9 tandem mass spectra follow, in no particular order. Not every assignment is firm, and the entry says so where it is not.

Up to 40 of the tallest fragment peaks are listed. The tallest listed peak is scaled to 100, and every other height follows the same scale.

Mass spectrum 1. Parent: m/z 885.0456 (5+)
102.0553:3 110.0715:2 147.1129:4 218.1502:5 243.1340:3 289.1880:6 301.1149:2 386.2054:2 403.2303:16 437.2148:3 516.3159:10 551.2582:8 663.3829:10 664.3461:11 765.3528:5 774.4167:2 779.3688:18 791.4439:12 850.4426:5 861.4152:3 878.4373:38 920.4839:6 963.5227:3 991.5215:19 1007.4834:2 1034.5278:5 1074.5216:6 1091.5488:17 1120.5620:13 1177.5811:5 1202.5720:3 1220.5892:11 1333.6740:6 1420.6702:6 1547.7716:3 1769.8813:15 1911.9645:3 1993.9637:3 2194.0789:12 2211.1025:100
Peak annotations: none
Proposed sequence: unidentified

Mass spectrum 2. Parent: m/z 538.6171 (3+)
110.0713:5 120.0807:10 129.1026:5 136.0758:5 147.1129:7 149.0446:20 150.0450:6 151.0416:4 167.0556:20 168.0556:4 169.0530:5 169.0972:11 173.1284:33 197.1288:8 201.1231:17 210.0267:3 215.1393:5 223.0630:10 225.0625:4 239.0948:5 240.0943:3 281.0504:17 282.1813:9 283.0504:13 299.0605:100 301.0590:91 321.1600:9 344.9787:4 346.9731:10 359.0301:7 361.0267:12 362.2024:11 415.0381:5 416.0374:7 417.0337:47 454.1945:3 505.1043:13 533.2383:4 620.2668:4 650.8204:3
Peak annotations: y1 +K at 147.1129; y2 +C[+71.0371] at 321.1600; y4 +PD at 533.2383; y5 +S at 620.2668; y11^2 at 650.8204; b2 +SI at 201.1231; y1-H2O at 129.1026; a2 at 173.1284; Imm-H at 110.0713; Imm-Y at 136.0758
Proposed sequence: SIIPAIVHYSPDC[+71.0371]K
Chance of being right: 0.35
Other possibilities: n/a

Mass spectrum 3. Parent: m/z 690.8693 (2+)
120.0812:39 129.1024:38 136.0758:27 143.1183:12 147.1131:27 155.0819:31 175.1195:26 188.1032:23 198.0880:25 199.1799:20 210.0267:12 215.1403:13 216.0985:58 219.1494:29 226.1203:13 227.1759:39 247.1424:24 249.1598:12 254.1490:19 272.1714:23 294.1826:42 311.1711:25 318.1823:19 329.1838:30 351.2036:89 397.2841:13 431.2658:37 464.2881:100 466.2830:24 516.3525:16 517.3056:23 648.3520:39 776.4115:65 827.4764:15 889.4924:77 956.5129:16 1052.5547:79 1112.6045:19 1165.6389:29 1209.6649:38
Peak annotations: y1 +R at 175.1195; y4 +SK[+27.9949]V at 517.3056; y5 +M at 648.3520; y6 +Q at 776.4115; y7 +L at 889.4924; y8 +Y at 1052.5547; y9 +L at 1165.6389; b2 +NT at 216.0985; b3 +L at 329.1838; b2-H2O at 198.0880; b3-H2O at 311.1711; a2 at 188.1032; internal TL at 215.1403; Imm-Y at 136.0758
Proposed sequence: NTLYLQMSK[+27.9949]VR
Chance of being right: 0.85
Other possibilities: n/a
Monoisotopic mass: 1379.7231 Da
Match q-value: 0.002
Order not fixed by the main ion series: N1-T2, S8-V10

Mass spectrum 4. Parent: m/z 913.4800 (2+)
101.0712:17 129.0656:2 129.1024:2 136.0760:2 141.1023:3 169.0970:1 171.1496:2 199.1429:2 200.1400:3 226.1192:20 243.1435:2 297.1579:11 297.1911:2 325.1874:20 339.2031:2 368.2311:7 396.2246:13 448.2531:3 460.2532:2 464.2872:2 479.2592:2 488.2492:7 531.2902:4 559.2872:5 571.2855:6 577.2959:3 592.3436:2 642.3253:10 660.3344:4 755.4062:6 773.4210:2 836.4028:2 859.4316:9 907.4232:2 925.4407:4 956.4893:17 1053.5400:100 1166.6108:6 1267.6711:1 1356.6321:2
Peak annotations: y7 at 859.4316; y8 +P at 956.4893; y9 +P at 1053.5400; y11 +TI at 1267.6711; b2 +AP at 169.0970; b3 +Q at 297.1579; b4 +V at 396.2246; b5 +Y at 559.2872; b6 +T at 660.3344; b7 +I at 773.4210; y1-H2O at 129.1024; y2-H2O at 200.1400; b6-H2O at 642.3253; b7-H2O at 755.4062; a2 at 141.1023; a4 at 368.2311; a5 at 531.2902; internal PQ at 226.1192; internal PQV at 325.1874; internal PPPK[+27.9949] at 448.2531; internal PQVY at 488.2492; internal PPPK[+27.9949]E at 577.2959; Imm-Q at 101.0712; Imm-Y at 136.0760
Proposed sequence: APQVYTIPPPK[+27.9949]EQMAK
Chance of being right: 0.85
Other possibilities: n/a
Monoisotopic mass: 1824.9444 Da
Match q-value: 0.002
Order not fixed by the main ion series: A1-P2, P10-K16

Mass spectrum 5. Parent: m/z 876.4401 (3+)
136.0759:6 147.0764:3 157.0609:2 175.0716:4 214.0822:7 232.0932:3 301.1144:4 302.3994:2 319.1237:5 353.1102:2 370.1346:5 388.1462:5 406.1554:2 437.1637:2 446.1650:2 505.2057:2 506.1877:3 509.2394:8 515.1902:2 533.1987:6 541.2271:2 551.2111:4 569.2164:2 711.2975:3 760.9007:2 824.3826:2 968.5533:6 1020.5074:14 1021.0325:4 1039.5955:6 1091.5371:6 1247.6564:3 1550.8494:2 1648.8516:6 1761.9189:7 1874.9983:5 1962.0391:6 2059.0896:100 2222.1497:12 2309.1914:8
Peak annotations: y9 at 1020.5074; y10 +A at 1091.5371; b2 +SS at 175.0716; b3 +G at 232.0932; b2-H2O at 157.0609; b3-H2O at 214.0822; a2 at 147.0764; Imm-Y at 136.0759
Proposed sequence: SSGTSYPDVLKC[+57.0215]LKAPILSDSSC[+71.0371]K
Chance of being right: 0.30
Other possibilities: n/a

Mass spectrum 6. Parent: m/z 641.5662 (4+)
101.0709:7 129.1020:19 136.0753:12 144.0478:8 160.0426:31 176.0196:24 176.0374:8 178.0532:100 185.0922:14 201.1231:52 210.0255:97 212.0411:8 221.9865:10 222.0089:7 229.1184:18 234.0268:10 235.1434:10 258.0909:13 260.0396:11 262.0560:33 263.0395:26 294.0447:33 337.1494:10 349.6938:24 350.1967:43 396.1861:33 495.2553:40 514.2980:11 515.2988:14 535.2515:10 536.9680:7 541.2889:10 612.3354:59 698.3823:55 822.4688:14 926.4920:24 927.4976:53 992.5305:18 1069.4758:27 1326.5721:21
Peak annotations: y8 at 1069.4758; y8^2 at 535.2515; y10 +PC[+57.0215] at 1326.5721; b6 at 612.3354; b8 +PI at 822.4688; y1-H2O at 129.1020; b10-H2O at 992.5305
Proposed sequence: KLEPSGPISTINPC[+57.0215]PPC[+57.0215]KE[+14.0157]C[+57.0215]HK
Chance of being right: 0.25
Other possibilities: KLEPSGPISTINPC[+57.0215]PPC[+57.0215]K[+14.0157]EC[+57.0215]HK, 0.10
The doubt is over which residue is modified.

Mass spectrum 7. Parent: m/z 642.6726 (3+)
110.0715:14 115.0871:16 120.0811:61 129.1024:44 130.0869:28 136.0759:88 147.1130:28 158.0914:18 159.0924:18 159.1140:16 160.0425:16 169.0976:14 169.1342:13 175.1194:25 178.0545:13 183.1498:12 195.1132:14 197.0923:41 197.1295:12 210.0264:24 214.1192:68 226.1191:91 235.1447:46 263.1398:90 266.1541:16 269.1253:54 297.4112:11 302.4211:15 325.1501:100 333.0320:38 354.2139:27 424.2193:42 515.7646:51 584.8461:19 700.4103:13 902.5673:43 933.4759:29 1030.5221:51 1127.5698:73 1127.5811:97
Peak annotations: y1 +K at 147.1130; y8 at 933.4759; y9 +P at 1030.5221; y9^2 at 515.7646; y10 +P at 1127.5811; b2 +[+27.9949]-AP at 197.0923; b3 +Q at 325.1501; b4 +V at 424.2193; y1-H2O at 129.1024; y1-NH3 at 130.0869; a2 at 169.0976; Imm-Y at 136.0759
Proposed sequence: [+27.9949]-APQVYVLPPPAEEMTKK
Chance of being right: 0.40
Other possibilities: n/a

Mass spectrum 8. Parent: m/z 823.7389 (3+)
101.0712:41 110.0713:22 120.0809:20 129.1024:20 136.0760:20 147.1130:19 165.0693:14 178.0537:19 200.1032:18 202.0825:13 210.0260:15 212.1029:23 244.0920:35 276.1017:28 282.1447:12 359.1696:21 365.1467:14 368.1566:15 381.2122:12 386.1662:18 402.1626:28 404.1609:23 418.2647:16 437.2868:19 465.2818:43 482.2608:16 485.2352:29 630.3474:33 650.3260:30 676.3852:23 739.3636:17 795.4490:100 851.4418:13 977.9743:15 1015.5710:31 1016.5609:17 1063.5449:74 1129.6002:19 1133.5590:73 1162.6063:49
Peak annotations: none
Proposed sequence: not identified

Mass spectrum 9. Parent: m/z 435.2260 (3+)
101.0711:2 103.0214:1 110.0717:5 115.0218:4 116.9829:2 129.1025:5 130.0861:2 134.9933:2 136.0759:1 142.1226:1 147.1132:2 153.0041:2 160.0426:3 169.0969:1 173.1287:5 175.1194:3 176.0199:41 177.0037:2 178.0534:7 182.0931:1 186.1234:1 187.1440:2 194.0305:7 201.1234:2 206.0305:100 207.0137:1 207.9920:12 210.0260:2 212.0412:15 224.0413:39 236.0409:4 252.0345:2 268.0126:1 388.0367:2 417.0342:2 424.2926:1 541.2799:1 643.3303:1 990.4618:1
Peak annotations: y1 +K at 147.1132; y7 at 990.4618; y1-H2O at 129.1025; y1-NH3 at 130.0861; a2 at 187.1440; Imm-Q at 101.0711; Imm-H at 110.0717; Imm-Y at 136.0759
Proposed sequence: ITVDDKH[+57.0215]YQK
Chance of being right: 0.15
Other possibilities: ITVDDK[+57.0215]HYQK, 0.10
The doubt is over which residue is modified.

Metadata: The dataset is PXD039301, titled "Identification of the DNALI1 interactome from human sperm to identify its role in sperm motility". The material is from Homo sapiens. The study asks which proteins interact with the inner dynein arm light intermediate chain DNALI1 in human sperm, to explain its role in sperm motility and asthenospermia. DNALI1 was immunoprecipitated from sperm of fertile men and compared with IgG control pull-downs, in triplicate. The enzyme used for digestion was trypsin. Recorded on Orbitrap Fusion. These are deconvoluted peaks, so an ion of higher charge, the precursor included, can appear at its 1+ m/z.